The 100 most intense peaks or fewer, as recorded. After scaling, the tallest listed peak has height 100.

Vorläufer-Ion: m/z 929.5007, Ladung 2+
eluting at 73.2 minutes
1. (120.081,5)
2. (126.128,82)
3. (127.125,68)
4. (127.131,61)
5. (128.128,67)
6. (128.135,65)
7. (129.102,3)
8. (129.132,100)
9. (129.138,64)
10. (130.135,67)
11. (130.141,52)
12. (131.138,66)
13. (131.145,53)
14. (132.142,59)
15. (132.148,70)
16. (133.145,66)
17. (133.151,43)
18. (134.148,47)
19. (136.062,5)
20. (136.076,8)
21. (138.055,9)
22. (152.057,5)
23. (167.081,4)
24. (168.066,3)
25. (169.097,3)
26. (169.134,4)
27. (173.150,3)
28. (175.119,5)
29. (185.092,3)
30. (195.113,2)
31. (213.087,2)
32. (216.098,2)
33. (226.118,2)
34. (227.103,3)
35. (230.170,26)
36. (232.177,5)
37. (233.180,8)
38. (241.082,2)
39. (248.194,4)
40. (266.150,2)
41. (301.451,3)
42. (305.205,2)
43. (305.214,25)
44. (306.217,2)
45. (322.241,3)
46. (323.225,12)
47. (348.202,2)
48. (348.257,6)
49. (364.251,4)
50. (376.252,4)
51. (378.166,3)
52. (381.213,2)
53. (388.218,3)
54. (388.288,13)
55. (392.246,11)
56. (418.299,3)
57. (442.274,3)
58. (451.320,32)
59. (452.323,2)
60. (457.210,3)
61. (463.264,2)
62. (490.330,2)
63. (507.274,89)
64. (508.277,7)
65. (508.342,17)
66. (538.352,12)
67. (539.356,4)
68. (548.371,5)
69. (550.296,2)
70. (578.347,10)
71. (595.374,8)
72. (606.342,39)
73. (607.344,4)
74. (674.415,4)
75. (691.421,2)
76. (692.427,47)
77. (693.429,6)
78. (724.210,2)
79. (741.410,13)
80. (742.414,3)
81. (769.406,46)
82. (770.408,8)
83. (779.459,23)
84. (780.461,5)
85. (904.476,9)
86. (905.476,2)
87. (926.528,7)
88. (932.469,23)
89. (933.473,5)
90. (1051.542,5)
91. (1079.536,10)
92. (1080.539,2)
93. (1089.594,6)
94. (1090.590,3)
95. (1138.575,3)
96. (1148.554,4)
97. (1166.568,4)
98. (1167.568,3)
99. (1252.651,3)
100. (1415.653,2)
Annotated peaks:
| m/z | ion |
|---|---|
| 451.320 | y1 |
| 508.342 | y2 |
| 595.374 | y3 |
| 692.427 | y4 |
| 779.459 | y5 |
| 926.528 | y6 |
| 1089.594 | y7 |
| 1252.651 | y8 |
| 392.246 | b1 |
| 507.274 | b2 |
| 606.342 | b3 |
| 769.406 | b4 |
| 932.469 | b5 |
| 1079.536 | b6 |
| 1166.568 | b7 |
| 490.330 | y2-H2O |
| 674.415 | y4-H2O |
| 1148.554 | b7-H2O |
| 364.251 | a1 |
| 578.347 | a3 |
| 741.410 | a4 |
| 904.476 | a5 |
| 1051.542 | a6 |
| 1138.575 | a7 |
| 167.081 | int SP-H2O |
| 185.092 | int SP |
| 378.166 | int DVY |
| 120.081 | imm. F |
| 136.076 | imm. Y |
| 305.214 | intact tag |
| 126.128 | tag reporter |
| 127.125 | tag reporter |
| 127.131 | tag reporter |
| 128.128 | tag reporter |
| 128.135 | tag reporter |
| 129.132 | tag reporter |
| 129.138 | tag reporter |
| 130.135 | tag reporter |
| 130.141 | tag reporter |
| 131.138 | tag reporter |
| 131.145 | tag reporter |
| 132.142 | tag reporter |
| 132.148 | tag reporter |
| 133.145 | tag reporter |
| 133.151 | tag reporter |
| 134.148 | tag reporter |
| 306.217 | intact tag 13C |
| 452.323 | y1 13C |
| 508.277 | b2 13C |
| 607.344 | b3 13C |
| 693.429 | y4 13C |
| 742.414 | a4 13C |
| 770.408 | b4 13C |
| 780.461 | y5 13C |
| 905.476 | a5 13C |
| 933.473 | b5 13C |
| 1080.539 | b6 13C |
| 1090.590 | y7 13C |
| 1167.568 | b7 13C |
Sequence: [TMTpro]-SDVYYFSPSGK[TMTpro] (almost certain)
Modified residues: a TMTpro tag on the N-terminus and a TMTpro tag on K11; Chemical formula: C74[13C]14H130N14[15N]4O25; Precursor error: +3.4 ppm; Backbone bonds with an ion: 10 of 10; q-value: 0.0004

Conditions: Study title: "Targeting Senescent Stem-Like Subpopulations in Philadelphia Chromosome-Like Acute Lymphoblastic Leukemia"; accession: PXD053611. Material from Mus musculus was analysed. Cells were lysed, digested, desalted and labelled with TMT16, then pooled. The pool was separated by high-pH HPLC into 40 fractions concatenated to 20. Phosphopeptides were enriched with TiO2 and analysed on a Q Exactive HF. The sample: run type: fraction series; material: leukemia cells from xenograft; health: CRLF2-rearranged Ph-like B-cell acute lymphoblastic leukemia; treatment: ruxolitinib in vivo; extract: TiO2 phosphopeptide enrichment; mixed channels: ruxolitinib 0, 3, 7, 28, 56 days in two xenograft models; fraction: 17. Proteins were proteolysed with trypsin. Mass spectrometer Q Exactive HF, fragmentation HCD.